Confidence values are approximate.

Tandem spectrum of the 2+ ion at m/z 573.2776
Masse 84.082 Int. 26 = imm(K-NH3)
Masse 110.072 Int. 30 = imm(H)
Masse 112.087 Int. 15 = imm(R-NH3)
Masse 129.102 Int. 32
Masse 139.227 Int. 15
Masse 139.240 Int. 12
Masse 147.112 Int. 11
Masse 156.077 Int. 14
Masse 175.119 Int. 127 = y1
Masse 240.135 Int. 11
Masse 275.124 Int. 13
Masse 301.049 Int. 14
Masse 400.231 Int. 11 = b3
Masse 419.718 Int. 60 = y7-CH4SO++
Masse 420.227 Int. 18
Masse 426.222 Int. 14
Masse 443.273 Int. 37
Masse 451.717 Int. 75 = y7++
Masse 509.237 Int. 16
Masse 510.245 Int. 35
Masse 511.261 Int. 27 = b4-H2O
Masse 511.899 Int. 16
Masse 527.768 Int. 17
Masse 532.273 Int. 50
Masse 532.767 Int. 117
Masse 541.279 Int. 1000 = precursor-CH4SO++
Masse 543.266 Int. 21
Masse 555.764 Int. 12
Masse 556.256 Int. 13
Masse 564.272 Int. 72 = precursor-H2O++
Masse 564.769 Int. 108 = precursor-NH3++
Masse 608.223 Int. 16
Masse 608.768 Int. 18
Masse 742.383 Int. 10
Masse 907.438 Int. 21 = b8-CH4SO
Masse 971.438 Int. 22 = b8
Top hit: KDRETM[+15.9949]GHR
ID confidence: 99%
Mods: oxidation on M6
Chemical formula: C44H76N18O16S
Precursor error: -0.1 ppm
Cleavages seen: 3 of 8
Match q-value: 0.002
Precursor neutral mass: 1144.541 Da
Order not fixed by the main ion series: K1-D2, E4-H8

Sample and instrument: This one is from Homo sapiens. Experimental condition: strain: HEK293; material: cell lysate; extract: GFP-Trap affinity pull-down. Digestion: trypsin. Fragmentation: HCD; instrument: Q Exactive HF-X.